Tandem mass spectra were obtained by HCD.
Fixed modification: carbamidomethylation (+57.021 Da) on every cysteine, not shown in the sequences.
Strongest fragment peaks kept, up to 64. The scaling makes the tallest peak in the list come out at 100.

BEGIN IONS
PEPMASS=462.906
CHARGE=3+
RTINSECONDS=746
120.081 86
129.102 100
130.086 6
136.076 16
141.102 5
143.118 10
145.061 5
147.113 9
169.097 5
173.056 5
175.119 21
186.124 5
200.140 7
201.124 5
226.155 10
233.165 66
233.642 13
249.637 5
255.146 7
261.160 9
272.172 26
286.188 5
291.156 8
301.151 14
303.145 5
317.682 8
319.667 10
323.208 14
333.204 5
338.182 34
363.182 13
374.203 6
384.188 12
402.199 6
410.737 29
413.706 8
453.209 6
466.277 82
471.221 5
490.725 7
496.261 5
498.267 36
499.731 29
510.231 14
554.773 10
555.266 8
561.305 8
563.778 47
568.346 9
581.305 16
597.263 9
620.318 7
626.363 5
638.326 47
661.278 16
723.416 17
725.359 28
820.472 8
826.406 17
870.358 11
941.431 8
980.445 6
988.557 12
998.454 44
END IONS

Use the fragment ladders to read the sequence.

Since the precursor at m/z 462.906 has charge 3+, its neutral mass is 1385.696 Da.

Series: y; read from: C-terminus; start: water plus a proton (19.018):
y1 147.113: +128.095 = K
y3 466.277: +319.164 = a gap, perhaps R + Y
y4 581.305: +115.028 = D
y5 638.326: +57.021 = G
y6 725.359: +87.033 = S
y7 826.406: +101.047 = T
y8 941.431: +115.025 = D
y9 998.454: +57.023 = G
From the last y ion up to MH+: 388.25 = a stretch of undetermined residues

From the N-terminus, the b series, with one proton (1.007) as its origin:
b2 261.160: +260.153 = a gap, perhaps F + L/I
b? 561.305: +300.145 = a stretch of undetermined residues

From b 261.160, y 998.454 and the neutral mass: 128.10 = K

That gives <gap 260.153>KGDTSGD<gap 319.164>K; these steps do not settle the rest.

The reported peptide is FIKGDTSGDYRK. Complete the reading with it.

260.153: FI, 260.152 by calculation
319.164: YR, 319.164 by calculation
The peptide's calculated mass is 1385.694 Da.

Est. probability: 99%
Identified fragments:
mz,ion
120.081,immonium F
129.102,y1-H2O
130.086,y1-NH3
136.076,immonium Y
145.061,SG internal
147.113,y1
173.056,GD internal
186.124,b3-H2O^2
233.165,a2
233.642,y3^2
261.160,b2
286.188,y2-NH3
291.156,y4^2
301.151,KGD internal
319.667,y5^2
363.182,y6^2
402.199,KGDT internal
413.706,y7^2
466.277,y3
471.221,y8^2
490.725,y9-H2O^2
499.731,y9^2
554.773,y10-H2O^2
555.266,y10-NH3^2
561.305,b5
563.778,y10^2
581.305,y4
620.318,y11^2
638.326,y5
725.359,y6
826.406,y7
941.431,y8
980.445,y9-H2O
998.454,y9